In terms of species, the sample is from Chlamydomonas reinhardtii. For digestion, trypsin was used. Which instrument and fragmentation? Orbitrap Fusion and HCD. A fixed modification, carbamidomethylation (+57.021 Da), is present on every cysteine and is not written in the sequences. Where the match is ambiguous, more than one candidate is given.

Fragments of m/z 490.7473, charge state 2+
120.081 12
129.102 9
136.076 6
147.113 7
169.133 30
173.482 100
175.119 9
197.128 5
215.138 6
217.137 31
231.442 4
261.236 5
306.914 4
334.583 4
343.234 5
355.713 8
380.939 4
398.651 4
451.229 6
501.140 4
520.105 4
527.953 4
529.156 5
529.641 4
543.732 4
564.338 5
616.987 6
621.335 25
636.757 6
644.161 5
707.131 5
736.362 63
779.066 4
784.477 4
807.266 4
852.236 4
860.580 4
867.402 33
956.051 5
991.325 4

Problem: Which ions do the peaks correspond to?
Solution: 120.081: immonium F, 175.119: y(1), 217.137: a(2), 451.229: y(3), 621.335: y(5), 736.362: y(6), 867.402: y(7)

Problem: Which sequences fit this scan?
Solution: IMDGLFER, probability 0.99

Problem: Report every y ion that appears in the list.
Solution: y1, y3, y5, y6 and y7.